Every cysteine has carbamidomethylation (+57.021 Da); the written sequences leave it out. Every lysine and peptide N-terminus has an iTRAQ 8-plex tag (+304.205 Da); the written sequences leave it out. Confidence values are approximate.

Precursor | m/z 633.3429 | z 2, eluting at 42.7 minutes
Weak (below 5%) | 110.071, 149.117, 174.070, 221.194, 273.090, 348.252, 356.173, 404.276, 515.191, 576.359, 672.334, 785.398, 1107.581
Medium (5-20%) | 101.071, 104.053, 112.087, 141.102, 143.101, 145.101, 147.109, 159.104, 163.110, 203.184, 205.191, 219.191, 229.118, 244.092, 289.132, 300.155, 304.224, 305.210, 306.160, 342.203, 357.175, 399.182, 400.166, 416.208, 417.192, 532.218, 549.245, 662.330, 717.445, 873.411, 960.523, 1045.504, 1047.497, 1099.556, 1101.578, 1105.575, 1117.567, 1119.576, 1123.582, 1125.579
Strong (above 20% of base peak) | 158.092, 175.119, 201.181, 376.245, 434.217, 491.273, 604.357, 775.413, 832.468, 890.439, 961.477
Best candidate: ADILDQMR - 99%
Elemental formula: C46[13C]7H92N15[15N]O17S; Precursor error: -3.1 ppm; Bond coverage: 7 of 7; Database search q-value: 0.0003
Peak labels:
175.119,y1
306.160,y2
434.217,y3
549.245,y4
662.330,y5
775.413,y6
890.439,y7
376.245,b1
491.273,b2
604.357,b3
717.445,b4
832.468,b5
960.523,b6
158.092,y1-NH3
289.132,y2-NH3
416.208,y3-H2O
417.192,y3-NH3
532.218,y4-NH3
873.411,y7-NH3
348.252,a1
576.359,a3
229.118,int DI
244.092,int DQ
342.203,int DIL
357.175,int LDQ
101.071,imm. Q
104.053,imm. M
112.087,imm. R-NH3
305.210,cleaved tag

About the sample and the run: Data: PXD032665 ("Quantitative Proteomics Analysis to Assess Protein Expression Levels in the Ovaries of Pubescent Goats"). The sample originates from Capra hircus. Sample details: strain: Anhui white goat; material: ovary; itraq mix: prepubertal and pubertal ovaries. Protease used: trypsin. The experiment used Q Exactive HF as its mass spectrometer.